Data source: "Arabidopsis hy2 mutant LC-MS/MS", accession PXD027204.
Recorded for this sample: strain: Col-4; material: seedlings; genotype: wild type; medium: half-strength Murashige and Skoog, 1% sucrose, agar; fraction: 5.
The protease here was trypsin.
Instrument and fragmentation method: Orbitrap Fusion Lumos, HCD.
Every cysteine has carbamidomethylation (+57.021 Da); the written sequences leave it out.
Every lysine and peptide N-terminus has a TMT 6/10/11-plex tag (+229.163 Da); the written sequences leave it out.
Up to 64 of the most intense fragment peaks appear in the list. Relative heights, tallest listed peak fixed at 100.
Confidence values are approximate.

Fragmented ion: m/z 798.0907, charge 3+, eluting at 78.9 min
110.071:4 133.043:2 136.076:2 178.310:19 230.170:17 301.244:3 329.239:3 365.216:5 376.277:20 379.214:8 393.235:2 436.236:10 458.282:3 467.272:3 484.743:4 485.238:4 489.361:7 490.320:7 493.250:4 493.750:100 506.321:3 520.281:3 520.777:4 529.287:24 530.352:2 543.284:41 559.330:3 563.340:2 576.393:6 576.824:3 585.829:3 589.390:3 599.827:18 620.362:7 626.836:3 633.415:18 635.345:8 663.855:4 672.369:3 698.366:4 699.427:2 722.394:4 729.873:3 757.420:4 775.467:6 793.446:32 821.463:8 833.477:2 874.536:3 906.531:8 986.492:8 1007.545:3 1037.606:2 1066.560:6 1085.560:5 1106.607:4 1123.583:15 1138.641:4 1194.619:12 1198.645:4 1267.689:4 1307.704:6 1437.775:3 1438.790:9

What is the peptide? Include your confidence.
#1 YIGGHNDVLAGCICGSLK	99%

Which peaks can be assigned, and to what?
mz,ion
376.277,y1
489.361,y2
576.393,y3
633.415,y4
793.446,y5
906.531,y6
1066.560,y7
1123.583,y8
1194.619,y9
1307.704,y10
393.235,b1
506.321,b2
563.340,b3
620.362,b4
757.420,b5
379.214,b5++
436.236,b6++
986.492,b7
493.750,b7++
1085.560,b8
543.284,b8++
1198.645,b9
599.827,b9++
635.345,b10++
663.855,b11++
484.743,b7-H2O++
485.238,b7-NH3++
626.836,b10-NH3++
110.071,H immonium
133.043,C(cam) immonium
136.076,Y immonium
230.170,intact tag

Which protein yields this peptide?
Cystathionine gamma-synthase 1, chloroplastic (CGS1, P55217), residues 380 to 397; the same sequence is also encoded elsewhere (other genes: 1).